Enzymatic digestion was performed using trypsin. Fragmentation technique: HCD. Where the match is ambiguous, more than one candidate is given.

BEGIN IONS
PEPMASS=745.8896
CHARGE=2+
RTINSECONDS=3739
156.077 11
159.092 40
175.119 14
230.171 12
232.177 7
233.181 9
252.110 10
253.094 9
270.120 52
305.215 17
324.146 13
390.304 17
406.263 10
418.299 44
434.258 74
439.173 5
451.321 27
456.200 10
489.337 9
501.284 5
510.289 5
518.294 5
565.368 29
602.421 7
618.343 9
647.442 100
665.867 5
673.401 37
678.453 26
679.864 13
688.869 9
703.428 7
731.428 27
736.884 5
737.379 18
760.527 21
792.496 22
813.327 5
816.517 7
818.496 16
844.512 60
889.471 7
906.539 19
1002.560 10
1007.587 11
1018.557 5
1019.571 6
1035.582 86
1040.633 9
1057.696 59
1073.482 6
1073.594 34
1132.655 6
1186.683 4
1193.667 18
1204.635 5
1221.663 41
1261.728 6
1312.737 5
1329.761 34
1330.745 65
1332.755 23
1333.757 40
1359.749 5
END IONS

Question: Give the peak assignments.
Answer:
270.120,y2
456.200,y3
813.327,y6
1073.482,y8
418.299,b1
565.368,b2
678.453,b3
792.496,b4
906.539,b5
1035.582,b6
1221.663,b7
679.864,b8++
252.110,y2-H2O
253.094,y2-NH3
439.173,y3-NH3
1018.557,b6-NH3
1204.635,b7-NH3
390.304,a1
1007.587,a6
1193.667,a7
736.884,precursor-H2O++
737.379,precursor-NH3++
159.092,immonium W
305.215,cleaved tag

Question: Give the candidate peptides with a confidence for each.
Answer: [TMTpro]-IFINNEWHN
Match confidence: firm

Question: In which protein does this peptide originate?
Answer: Aldehyde dehydrogenase 1A1 (Aldh1a1, P24549), residues 23 to 31.